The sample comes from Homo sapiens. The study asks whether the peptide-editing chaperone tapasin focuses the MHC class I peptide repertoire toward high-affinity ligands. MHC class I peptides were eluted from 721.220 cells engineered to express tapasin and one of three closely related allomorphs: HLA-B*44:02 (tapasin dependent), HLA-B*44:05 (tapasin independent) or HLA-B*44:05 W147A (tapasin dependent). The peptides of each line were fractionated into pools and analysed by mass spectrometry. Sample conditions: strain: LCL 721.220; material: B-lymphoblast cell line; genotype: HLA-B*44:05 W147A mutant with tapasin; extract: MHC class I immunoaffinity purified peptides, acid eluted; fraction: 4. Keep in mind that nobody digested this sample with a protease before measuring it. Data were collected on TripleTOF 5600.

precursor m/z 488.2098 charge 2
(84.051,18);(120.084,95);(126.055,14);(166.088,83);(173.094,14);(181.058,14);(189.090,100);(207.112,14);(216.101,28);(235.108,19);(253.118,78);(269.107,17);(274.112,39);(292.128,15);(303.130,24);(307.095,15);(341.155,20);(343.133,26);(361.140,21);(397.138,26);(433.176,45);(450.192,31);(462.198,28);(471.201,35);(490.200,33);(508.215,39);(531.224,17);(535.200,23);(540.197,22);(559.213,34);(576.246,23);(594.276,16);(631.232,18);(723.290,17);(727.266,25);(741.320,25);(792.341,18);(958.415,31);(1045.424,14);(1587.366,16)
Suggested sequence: SEGSFSQSF
Reliability: 99%
Mods: none | Chemical formula: C42H58N10O17 | Monoisotopic mass: 974.3981 Da | Bonds covered: 5 of 8 | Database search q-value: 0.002 | Protein: Kinesin-like protein KIF21B (KIF21B, O75037) | Position in protein: 1114-1122 | Taxon: Homo sapiens | Order not fixed by the main ion series: S1-G3, S6-Q7
Fragment assignments: 166.088 (y1), 253.118 (y2), 274.112 (b3), 361.140 (b4), 508.215 (b5), 723.290 (b7), 235.108 (y2-H2O), 450.192 (y4-H2O), 741.320 (y7-H2O), 343.133 (b4-H2O), 490.200 (b5-H2O), 792.341 (b8-H2O), 189.090 (a2), 216.101 (int(SQ)), 292.128 (int(GSF)), 303.130 (int(SQS)), 120.084 (F immonium)